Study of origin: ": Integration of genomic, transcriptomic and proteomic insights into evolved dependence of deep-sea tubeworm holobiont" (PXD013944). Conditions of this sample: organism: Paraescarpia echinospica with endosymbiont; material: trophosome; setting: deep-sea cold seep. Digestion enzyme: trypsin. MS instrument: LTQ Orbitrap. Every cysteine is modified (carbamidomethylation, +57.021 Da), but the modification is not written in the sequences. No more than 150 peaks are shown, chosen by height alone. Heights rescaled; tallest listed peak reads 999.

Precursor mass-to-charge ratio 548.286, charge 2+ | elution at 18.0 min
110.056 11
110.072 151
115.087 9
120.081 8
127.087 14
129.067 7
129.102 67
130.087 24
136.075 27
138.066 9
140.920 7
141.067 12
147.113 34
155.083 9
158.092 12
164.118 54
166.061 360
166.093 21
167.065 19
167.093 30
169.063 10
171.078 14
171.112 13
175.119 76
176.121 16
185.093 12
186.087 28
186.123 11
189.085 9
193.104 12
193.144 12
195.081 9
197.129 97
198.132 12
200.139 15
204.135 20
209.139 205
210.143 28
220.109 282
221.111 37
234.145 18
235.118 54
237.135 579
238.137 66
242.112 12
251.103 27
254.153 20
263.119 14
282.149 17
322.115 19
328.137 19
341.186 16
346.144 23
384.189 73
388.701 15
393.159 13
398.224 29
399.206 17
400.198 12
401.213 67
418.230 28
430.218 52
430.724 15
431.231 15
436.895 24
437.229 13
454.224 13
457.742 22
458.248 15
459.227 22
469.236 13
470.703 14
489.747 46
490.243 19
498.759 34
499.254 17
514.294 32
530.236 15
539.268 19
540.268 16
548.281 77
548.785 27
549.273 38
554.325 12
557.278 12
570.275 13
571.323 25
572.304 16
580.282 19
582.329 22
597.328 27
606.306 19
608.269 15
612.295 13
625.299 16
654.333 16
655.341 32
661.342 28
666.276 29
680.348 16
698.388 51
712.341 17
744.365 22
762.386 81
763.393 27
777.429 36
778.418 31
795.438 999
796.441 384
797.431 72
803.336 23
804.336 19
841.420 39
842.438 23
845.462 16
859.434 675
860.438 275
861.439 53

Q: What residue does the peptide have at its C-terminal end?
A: Arginine (R)

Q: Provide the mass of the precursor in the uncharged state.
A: With 1.00728 as the proton mass, (m/z − 1.00728) × 2 = 1094.557 Da.

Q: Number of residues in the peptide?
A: Number of residues: 9.

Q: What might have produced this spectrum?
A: VHPTM[+15.9949]IPER - confident

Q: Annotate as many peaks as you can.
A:
ion	m/z
immonium H	110.072
y(1)-17	158.092
y(1)	175.119
y(1) 13C	176.121
a(2)	209.139
a(2) 13C	210.143
HP internal	235.118
b(2)	237.135
b(2) 13C	238.137
PTM[+15.9949] internal	346.144
y(3)-17	384.189
y(7)-64^2	398.224
y(3)	401.213
y(7)^2	430.218
y(7)^2 13C	430.724
PTM[+15.9949]I internal	459.227
y(8)-18^2	489.747
y(8)-17^2	490.243
y(8)^2	498.759
y(4)	514.294
precursor^2	548.281
precursor^2 13C	548.785
y(5)	661.342
y(6)-64	698.388
y(6)-18	744.365
y(6)	762.386
y(6) 13C	763.393
y(7)-64	795.438
y(7)-64 13C	796.441
y(7)-18	841.420
y(7)	859.434
y(7) 13C	860.438
y(7) 13C2	861.439

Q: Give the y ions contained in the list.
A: y1, y3, y4, y5, y6, y7 and y8.

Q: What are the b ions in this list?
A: b2.

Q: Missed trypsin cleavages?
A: No missed sites.

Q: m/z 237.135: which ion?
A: The ion observed at m/z 237.135 is b(2). It represents the first 2 residues (VH), charge 1+.